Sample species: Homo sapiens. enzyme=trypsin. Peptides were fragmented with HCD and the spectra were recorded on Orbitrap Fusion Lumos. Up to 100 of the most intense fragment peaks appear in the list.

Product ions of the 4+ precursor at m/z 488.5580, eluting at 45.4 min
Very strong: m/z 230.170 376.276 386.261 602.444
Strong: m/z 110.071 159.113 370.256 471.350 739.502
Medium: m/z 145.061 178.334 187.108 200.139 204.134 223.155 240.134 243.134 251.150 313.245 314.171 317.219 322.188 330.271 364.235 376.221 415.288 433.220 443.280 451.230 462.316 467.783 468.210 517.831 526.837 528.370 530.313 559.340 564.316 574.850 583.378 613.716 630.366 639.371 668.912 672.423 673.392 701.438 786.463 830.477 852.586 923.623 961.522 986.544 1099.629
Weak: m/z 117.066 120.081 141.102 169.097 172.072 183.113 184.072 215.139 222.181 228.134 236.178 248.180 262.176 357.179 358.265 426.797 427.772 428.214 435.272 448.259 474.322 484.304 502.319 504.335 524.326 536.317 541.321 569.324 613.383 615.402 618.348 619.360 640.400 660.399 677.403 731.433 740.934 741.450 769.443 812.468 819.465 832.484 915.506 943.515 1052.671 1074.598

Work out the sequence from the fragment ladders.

Precursor record: m/z 488.5580 | charge 4+ | neutral mass 1950.203 Da.

We read the y series from the C-terminus, starting from water plus a proton (19.018):
y1 376.276: +357.258 = K(+229.16)
y3 602.444: +226.168 = possibly L/I + L/I
y4 739.502: +137.058 = H
y5 852.586: +113.084 = L/I
y6 923.623: +71.037 = A
y7 1052.671: +129.048 = E
Step from the final y ion to the whole peptide (MH+): 898.54 = an unassigned stretch

The b series is read from the N-terminus and starts from a proton (1.007):
b2 471.350: +470.343 = a gap (could be K(+229.16) + L/I, in either order)
b3 528.370: +57.020 = G
b4 615.402: +87.032 = S
b5 672.423: +57.021 = G
b6 786.463: +114.040 = N
b ion 1099.629: +313.166 = an unassigned stretch

Across the two ladders, b 786.463 to the complement of y 1052.671: 113.08 = L/I

From these steps alone: (470.343 Da)GSGNLEALH(226.168 Da)K[TMT6plex]. Read L as L or I.

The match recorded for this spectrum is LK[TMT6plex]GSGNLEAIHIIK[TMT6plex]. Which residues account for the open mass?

- LK[TMT6plex]: calculated 470.342, observed 470.343
- II: calculated 226.168, observed 226.168
The whole peptide comes to 1950.203 Da, against 1950.203 measured.

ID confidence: 0.99
Annotation: 376.276: y1 +K[TMT6plex], 602.444: y3 +II, 739.502: y4 +H, 370.256: y4^2, 852.586: y5 +I, 426.797: y5^2, 923.623: y6 +A, 462.316: y6^2, 1052.671: y7 +E, 526.837: y7^2, 583.378: y8^2 +L, 640.400: y9^2 +N, 668.912: y10^2 +G, 740.934: y12^2 +GS, 613.383: y13^3 +K[TMT6plex], 471.350: b2 +LK[TMT6plex], 236.178: b2^2, 528.370: b3 +G, 615.402: b4 +S, 672.423: b5 +G, 786.463: b6 +N, 1099.629: b9 +LEA, 358.265: y1-18, 517.831: y7-18^2, 660.399: y10-17^2, 769.443: b6-17, 484.304: prec-17^4, 117.066: int GS-28, 145.061: int GS, 172.072: int GN, 200.139: int NL-28, 215.139: int LE-28, 223.155: int IH-28, 228.134: int NL, 243.134: int LE, 251.150: int IH, 314.171: int LEA, 322.188: int AIH, 357.179: int NLE, 364.235: int IHI, 415.288: int K[TMT6plex]G, 428.214: int NLEA, 435.272: int AIHI, 451.230: int EAIH, 502.319: int K[TMT6plex]GS, 559.340: int K[TMT6plex]GSG, 110.071: Imm-H, 230.170: whole tag